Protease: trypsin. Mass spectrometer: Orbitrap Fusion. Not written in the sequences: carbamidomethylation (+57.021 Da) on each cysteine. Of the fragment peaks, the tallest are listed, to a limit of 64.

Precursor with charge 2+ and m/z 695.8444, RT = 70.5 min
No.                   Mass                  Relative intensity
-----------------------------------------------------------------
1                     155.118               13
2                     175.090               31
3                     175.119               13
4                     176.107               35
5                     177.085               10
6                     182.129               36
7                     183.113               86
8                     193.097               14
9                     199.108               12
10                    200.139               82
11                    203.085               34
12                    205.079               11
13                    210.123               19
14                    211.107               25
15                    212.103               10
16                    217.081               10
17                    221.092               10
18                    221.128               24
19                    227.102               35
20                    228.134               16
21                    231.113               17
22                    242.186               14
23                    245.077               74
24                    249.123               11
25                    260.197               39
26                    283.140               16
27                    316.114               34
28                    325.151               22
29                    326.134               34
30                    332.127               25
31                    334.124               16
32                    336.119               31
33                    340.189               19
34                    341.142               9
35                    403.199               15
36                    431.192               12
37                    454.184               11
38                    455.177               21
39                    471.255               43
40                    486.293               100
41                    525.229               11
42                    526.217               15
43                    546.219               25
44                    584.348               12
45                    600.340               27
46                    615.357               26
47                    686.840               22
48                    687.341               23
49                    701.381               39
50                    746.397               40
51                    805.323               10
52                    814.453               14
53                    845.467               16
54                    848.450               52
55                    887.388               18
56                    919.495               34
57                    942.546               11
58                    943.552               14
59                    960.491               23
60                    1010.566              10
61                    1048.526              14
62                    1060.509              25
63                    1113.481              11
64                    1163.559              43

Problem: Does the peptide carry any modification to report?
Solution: The answer is no.

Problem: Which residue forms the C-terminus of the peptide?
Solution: Lysine [K].

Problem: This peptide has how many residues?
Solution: A total of 12 residues.

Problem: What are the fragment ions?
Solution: y2 (260.197), y4 (486.293), y5 (600.340), y6 (701.381), y7 (848.450), y8 (919.495), y9 (1048.526), y10 (1163.559), b2 (228.134), y2-H2O (242.186), b2-H2O (210.123), b2-NH3 (211.107), b3-H2O (325.151), b3-NH3 (326.134), b4-NH3 (455.177), b5-H2O (525.229), b5-NH3 (526.217), b8-H2O (887.388), b10-H2O (1113.481), a2 (200.139), p-H2O²⁺ (686.840), PE-CO internal (199.108), NP internal (212.103), DE-CO internal (217.081), FT-CO internal (221.128), PE internal (227.102), FT-H2O internal (231.113), DE internal (245.077), FT internal (249.123), DEA internal (316.114), PEL internal (340.189), NPE internal (341.142), p-H2O²⁺ M+1 (687.341)

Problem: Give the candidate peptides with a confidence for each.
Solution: QVDEAFTNPELK
P(correct): 0.99

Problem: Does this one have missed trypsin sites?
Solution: None were missed.

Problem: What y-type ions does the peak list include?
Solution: y2, y4, y5, y6, y7, y8, y9 and y10.

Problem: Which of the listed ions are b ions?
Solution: b2.